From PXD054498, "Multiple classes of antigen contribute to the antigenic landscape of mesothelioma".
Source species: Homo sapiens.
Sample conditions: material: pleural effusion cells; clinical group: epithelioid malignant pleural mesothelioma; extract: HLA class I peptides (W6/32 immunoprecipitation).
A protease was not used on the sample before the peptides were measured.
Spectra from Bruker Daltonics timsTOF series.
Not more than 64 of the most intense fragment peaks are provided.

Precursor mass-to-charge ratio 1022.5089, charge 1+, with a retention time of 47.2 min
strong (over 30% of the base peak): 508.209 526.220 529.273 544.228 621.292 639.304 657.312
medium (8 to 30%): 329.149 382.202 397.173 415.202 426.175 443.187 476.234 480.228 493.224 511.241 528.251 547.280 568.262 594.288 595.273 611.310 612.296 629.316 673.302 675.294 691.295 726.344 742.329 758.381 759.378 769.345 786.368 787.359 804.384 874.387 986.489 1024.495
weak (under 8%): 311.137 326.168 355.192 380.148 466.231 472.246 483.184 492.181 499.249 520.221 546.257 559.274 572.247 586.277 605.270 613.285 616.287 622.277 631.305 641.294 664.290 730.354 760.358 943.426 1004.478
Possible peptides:
#1 EQANTIFSL (0.99)
Formula: C45H71N11O16
Calculated monoisotopic mass: 1021.5080 Da
Precursor error: -6.3 ppm
Explained intensity: 41%
Cleavages seen: 5 of 8
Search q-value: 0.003
From protein: Caspase recruitment domain-containing protein 9 (CARD9, Q9H257)
Taxon: Homo sapiens
Observed mass: 1021.502 Da
Explained peaks: {"b3": 329.149, "b4-NH3": 426.175, "b4": 443.187, "b5-H2O": 526.220, "b5": 544.228, "a6": 629.316, "b6-H2O": 639.304, "b6": 657.312, "b7-H2O": 786.368, "b7-NH3": 787.359, "b7": 804.384, "b8-NH3": 874.387, "parent-H2O": 1004.478}